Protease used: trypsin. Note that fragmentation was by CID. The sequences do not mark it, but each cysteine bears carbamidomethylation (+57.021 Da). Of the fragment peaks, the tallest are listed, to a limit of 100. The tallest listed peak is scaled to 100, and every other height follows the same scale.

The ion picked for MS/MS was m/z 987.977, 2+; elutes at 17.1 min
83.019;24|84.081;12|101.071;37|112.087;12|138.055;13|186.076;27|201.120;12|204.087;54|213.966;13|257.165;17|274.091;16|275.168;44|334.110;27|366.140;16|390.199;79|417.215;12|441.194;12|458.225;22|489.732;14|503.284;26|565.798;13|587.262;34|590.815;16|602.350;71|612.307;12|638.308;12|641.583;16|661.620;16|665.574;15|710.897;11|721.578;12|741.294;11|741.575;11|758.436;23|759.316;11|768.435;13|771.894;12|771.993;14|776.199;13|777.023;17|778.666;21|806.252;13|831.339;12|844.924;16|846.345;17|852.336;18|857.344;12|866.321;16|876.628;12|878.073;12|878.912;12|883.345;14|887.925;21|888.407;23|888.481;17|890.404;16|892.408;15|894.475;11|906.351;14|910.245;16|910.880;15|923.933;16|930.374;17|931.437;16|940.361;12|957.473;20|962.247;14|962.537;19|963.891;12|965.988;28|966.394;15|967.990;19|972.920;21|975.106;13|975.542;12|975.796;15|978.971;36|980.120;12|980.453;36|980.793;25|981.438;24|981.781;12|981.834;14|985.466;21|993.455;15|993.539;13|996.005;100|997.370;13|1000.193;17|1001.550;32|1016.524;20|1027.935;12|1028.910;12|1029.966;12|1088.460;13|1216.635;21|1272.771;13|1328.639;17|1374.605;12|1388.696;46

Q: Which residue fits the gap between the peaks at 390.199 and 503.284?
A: Observed difference: 113.085. Matching residue: leucine or isoleucine (L/I). Residue mass: 113.084.

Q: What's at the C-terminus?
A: Lysine, i.e. K.

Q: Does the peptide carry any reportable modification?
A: Modifications to report: none.

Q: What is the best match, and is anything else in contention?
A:
1) LSQEEDGSLEEGVVIDAGK (high)

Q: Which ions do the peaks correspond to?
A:
ion	m/z
K-NH3 immonium	84.081
Q immonium	101.071
b2	201.120
y3	275.168
y4	390.199
b4-NH3	441.194
b4	458.225
y5	503.284
b5	587.262
y6	602.350
b7-H2O	741.294
y8	758.436
b7	759.316
b8	846.345
y17-H2O++	878.912
y17++	887.925
y18++	931.437
precursor-H2O++	978.971
y10	1016.524
b10	1088.460
y12	1216.635
y14	1388.696

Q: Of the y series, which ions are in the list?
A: y3, y4, y5, y6, y8, y10, y12, y14, y17 and y18.

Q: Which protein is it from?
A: Chromosome 5 C1orf56 homolog (A0A9L0SLJ4), residues 199 to 217 (not unique: other genes encoding it, 2).